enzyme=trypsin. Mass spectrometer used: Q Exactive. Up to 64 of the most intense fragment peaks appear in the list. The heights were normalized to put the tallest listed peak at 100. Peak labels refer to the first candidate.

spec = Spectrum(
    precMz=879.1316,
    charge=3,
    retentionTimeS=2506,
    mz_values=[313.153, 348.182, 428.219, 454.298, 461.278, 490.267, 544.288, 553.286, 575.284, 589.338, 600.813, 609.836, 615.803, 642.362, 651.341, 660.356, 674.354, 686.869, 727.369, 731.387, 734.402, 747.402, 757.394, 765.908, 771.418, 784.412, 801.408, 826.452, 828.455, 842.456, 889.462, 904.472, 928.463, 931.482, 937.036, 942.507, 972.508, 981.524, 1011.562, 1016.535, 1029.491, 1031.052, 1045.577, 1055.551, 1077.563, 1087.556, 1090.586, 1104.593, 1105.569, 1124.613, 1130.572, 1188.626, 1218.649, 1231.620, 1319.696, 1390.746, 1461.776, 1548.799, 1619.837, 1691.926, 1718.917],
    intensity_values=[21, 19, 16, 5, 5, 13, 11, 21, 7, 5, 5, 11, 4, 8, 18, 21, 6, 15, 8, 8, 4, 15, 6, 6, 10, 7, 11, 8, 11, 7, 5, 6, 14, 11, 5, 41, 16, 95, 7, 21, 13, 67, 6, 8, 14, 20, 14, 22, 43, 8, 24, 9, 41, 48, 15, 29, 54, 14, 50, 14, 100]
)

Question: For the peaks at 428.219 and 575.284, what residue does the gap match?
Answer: That is a gap of 147.065, so it matches phenylalanine (F) (residue mass 147.068).

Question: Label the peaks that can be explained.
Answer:
y_4: 428.22
y_5: 575.28
y_6: 674.35
y_9: 1016.54
y_10²⁺: 544.29
y_15²⁺: 765.91
y_17²⁺: 904.47
b_7: 828.46
b_8: 942.51
b_9: 1105.57
b_9²⁺: 553.29
b_10: 1218.65
b_10²⁺: 609.84
b_11: 1319.70
b_11²⁺: 660.36
b_12: 1390.75
b_13: 1461.78
b_13²⁺: 731.39
b_14: 1548.80
b_15: 1619.84
b_16: 1718.92
b_18²⁺: 981.52
b_19²⁺: 1031.05
b_20²⁺: 1104.59
y_3-H2O: 313.15
y_15-NH3²⁺: 757.39
b_9-H2O: 1087.56
b_10-H2O²⁺: 600.81
b_11-H2O²⁺: 651.34
b_12-H2O²⁺: 686.87
b_15-H2O²⁺: 801.41
b_18-H2O²⁺: 972.51
int(KDVF): 490.27

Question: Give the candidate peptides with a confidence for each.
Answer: ETLRNTLNYLTAASAVKDVFPSQP
Chance of being right: 99%
Alternative assignments: none in contention

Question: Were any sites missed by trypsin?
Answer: Missed sites: 2, after R4 and K17.

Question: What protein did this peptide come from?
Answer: ATP-dependent protease La (LON) domain protein (LCP1, Q9FXH3), residues 255 to 278.